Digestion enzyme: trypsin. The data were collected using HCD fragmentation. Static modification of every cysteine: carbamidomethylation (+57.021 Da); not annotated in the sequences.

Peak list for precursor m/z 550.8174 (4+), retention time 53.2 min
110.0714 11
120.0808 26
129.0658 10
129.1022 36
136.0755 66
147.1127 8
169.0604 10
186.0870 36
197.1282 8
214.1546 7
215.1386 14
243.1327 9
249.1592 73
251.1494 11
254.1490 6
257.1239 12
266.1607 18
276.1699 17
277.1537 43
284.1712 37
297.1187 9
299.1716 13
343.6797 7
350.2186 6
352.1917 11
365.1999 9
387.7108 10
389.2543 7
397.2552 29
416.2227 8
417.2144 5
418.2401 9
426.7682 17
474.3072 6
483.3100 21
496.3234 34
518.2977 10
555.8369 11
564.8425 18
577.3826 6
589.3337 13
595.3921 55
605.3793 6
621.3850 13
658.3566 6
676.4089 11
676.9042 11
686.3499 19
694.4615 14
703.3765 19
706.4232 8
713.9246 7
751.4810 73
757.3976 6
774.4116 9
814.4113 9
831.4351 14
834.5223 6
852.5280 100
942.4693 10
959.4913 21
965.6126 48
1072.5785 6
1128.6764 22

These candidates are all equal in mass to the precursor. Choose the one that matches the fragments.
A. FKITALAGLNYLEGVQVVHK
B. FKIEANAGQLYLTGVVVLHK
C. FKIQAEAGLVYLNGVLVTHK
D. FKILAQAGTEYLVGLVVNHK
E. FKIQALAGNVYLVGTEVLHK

Answer: B
Ion matches (b and y): 5 for A, 27 for B, 4 for C, 4 for D and 6 for E.

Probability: 0.99
Fragment ions:
110.0714 immonium H
120.0808 immonium F
129.0658 int(AG)
129.1022 y1-H2O
136.0755 immonium Y
147.1127 y1
186.0870 int(AN)
197.1282 int(LT-H2O)
215.1386 int(LT)
243.1327 int(IE)
249.1592 int(LY-CO)
251.1494 int(LH)
257.1239 int(ANA)
266.1607 y2-H2O
276.1699 b2
277.1537 int(LY)
284.1712 y2
299.1716 int(GQL)
343.6797 b6-NH3²⁺
350.2186 int(VLH)
352.1917 b6²⁺
387.7108 b7²⁺
389.2543 b3
397.2552 y3
416.2227 b8²⁺
426.7682 y8²⁺
474.3072 y9-H2O²⁺
483.3100 y9²⁺
496.3234 y4
518.2977 b4
555.8369 y10-H2O²⁺
564.8425 y10²⁺
589.3337 b5
595.3921 y5
621.3850 y11²⁺
676.4089 y12-H2O²⁺
676.9042 y12-NH3²⁺
686.3499 b6-NH3
694.4615 y6
703.3765 b6
713.9246 y13²⁺
751.4810 y7
774.4116 b7
814.4113 b8-NH3
831.4351 b8
834.5223 y8-H2O
852.5280 y8
942.4693 b9-NH3
959.4913 b9
965.6126 y9
1072.5785 b10
1128.6764 y10